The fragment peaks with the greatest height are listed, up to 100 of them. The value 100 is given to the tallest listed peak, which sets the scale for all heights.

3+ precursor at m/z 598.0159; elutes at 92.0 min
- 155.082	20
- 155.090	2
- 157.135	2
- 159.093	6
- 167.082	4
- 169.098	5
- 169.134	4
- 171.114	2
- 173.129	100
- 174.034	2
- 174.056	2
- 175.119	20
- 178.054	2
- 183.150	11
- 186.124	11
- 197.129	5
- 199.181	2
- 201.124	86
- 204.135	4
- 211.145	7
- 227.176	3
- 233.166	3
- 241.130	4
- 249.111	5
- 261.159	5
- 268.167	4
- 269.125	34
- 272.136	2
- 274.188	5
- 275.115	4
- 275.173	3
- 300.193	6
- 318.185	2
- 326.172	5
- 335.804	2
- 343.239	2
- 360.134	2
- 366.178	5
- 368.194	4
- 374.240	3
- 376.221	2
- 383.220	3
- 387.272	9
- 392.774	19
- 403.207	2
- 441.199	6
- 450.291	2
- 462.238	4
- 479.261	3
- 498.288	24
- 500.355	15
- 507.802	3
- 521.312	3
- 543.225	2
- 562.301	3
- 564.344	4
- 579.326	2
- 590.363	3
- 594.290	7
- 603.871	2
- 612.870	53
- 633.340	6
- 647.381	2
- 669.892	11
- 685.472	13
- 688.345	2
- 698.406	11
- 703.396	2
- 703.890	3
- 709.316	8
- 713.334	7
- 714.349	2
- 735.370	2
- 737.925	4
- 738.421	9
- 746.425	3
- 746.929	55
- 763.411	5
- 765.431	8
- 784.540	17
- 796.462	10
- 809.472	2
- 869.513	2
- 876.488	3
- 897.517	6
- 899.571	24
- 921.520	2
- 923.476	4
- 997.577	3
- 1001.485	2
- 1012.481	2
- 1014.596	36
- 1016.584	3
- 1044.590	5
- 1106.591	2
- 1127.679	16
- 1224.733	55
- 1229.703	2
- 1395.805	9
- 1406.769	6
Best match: TVVPGNPLDDVK[+57.0215]LLVR
Match confidence: 0.90
Modified residues: carbamidomethylation on K12
Theoretical neutral mass: 1791.0254 Da
Mass error: +0.2 ppm
Intensity explained: 79%
Bonds covered: 14 of 15
Order not fixed by the main ion series: T1-V2
Marked peaks: internal PG at 155.08; internal VP-CO at 169.13; a2 at 173.13; y1 at 175.12; internal PL-CO at 183.15; internal VP at 197.13; internal LL-CO at 199.18; b2 at 201.12; internal PL at 211.15; internal LL at 227.18; internal PGN at 269.13; y2 at 274.19; b3 at 300.19; internal PLD at 326.17; y5++ at 343.24; internal PGNP at 366.18; internal VPGN at 368.19; y3 at 387.27; y6++ at 392.77; internal PLDD at 441.20; y7++ at 450.29; internal PGNPL at 479.26; y13+++ at 498.29; y4 at 500.36; y8++ at 507.80; y9++ at 564.34; internal PGNPLD at 594.29; y10++ at 612.87; y11++ at 669.89; y5 at 685.47; y12++ at 698.41; y13-H2O++ at 737.93; y13-NH3++ at 738.42; y13++ at 746.93; y6 at 784.54; y14++ at 796.46; b15++ at 809.47; y7 at 899.57; y8-NH3 at 997.58; y8 at 1014.60; y9 at 1127.68; y10 at 1224.73; y12 at 1395.81

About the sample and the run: Material from Chlamydomonas reinhardtii was analysed. Digestion: trypsin. The instrument in this experiment was Orbitrap Exploris 480.